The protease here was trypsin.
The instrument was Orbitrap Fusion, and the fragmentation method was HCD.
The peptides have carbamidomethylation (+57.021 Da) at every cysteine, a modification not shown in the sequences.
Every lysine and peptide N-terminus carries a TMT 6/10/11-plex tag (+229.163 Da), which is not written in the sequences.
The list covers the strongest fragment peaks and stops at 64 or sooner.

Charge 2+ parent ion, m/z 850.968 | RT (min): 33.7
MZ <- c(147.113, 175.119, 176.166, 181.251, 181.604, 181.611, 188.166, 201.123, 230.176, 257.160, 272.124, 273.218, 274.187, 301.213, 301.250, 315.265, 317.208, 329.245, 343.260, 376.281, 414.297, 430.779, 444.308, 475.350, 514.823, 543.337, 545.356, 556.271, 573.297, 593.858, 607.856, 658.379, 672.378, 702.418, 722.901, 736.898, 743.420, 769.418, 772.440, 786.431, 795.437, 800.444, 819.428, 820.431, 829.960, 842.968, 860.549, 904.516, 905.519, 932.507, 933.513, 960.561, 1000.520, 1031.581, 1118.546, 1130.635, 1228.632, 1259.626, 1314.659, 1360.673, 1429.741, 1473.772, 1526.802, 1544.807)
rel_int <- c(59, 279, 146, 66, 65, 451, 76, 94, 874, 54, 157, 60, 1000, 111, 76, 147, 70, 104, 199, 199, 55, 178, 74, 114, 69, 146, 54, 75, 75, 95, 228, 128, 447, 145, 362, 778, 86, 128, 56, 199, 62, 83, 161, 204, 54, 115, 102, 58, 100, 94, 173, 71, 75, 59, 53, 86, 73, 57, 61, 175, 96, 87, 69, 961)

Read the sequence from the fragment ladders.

The 2+ precursor ion, m/z 850.968, has neutral mass 1699.921 Da.

From a start of water plus a proton (19.018), the y ions read from the C-terminal end:
y1 175.119: +156.101 = R
y2 274.187: +99.068 = V
y(n) 573.297: +299.110 = a gap that this step does not resolve
y(n) 672.378: +99.081 = V
y(n) 769.418: +97.040 = P
From the final y ion to the whole peptide (MH+): 931.51 = a gap that this step does not resolve

From the N-terminus, the b series, with one proton (1.007) as its origin:
b1 343.260: +342.253 = L/I with the terminal +229.16
b2 444.308: +101.048 = T
b3 545.356: +101.048 = T
b5 819.428: +274.072 = possibly C(+57.02) + N (order not shown)
b6 932.507: +113.079 = L/I
b(n) 1526.802: +594.295 = a gap that this step does not resolve
(MH+ - H2O) less the final b ion: 156.12 = R

Putting the steps together: LTT[gap 274.072]LPV[gap 299.110]VR. This is not a full sequence. Read L as L or I.

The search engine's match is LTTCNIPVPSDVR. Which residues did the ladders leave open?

C(+57.02)N accounts for the 274.072 gap (calc. 274.074).
PSD accounts for the 299.110 gap (calc. 299.112).
Total: 1699.913 Da calculated, 1699.921 Da from the precursor.

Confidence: 99%
Ions assigned:
- 175.119: y1
- 274.187: y2
- 573.297: y5
- 672.378: y6
- 769.418: y7
- 343.260: b1
- 444.308: b2
- 545.356: b3
- 819.428: b5
- 932.507: b6
- 1526.802: b12
- 257.160: y2-NH3
- 556.271: y5-NH3
- 315.265: a1
- 904.516: a6